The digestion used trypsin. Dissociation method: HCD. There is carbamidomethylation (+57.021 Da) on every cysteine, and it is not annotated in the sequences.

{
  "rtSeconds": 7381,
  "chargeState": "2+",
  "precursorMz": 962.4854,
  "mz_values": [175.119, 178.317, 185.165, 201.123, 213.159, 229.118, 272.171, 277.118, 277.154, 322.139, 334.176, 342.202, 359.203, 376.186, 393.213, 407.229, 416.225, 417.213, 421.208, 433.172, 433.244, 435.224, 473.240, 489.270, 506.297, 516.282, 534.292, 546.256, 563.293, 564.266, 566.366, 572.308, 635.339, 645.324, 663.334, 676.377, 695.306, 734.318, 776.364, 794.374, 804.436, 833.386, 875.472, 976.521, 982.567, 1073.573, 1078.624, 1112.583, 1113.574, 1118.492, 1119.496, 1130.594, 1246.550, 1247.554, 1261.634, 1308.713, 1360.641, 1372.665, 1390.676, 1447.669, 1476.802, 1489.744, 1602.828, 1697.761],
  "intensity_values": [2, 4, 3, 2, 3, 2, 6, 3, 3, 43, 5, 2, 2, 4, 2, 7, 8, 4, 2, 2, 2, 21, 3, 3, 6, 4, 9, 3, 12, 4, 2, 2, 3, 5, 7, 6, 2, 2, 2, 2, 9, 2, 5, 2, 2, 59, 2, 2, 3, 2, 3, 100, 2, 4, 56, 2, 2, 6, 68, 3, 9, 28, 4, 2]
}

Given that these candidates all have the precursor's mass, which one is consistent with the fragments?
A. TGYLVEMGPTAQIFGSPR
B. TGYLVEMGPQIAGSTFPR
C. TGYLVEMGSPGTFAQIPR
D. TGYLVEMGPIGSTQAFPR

A, peptide TGYLVEMGPTAQIFGSPR. Matched ions (b and y): 20 for A, 14 for B, 13 for C and 14 for D.

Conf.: secure
Matched peaks: 175.119 -> y1 | 272.171 -> y2 | 359.203 -> y3 | 416.225 -> y4 | 563.293 -> y5 | 676.377 -> y6 | 804.436 -> y7 | 875.472 -> y8 | 976.521 -> y9 | 1073.573 -> y10 | 1130.594 -> y11 | 1261.634 -> y12 | 1390.676 -> y13 | 1489.744 -> y14 | 1602.828 -> y15 | 322.139 -> b3 | 435.224 -> b4 | 534.292 -> b5 | 663.334 -> b6 | 794.374 -> b7 | 1112.583 -> y11-H2O | 1113.574 -> y11-NH3 | 1372.665 -> y13-H2O | 417.213 -> b4-H2O | 516.282 -> b5-H2O | 645.324 -> b6-H2O | 776.364 -> b7-H2O | 833.386 -> b8-H2O | 407.229 -> a4 | 506.297 -> a5 | 635.339 -> a6 | 185.165 -> internal-LV-CO | 201.123 -> internal-VE-CO | 213.159 -> internal-LV | 229.118 -> internal-VE | 277.154 -> internal-YL | 334.176 -> internal-GYL | 342.202 -> internal-LVE | 433.244 -> internal-GYLV | 473.240 -> internal-LVEM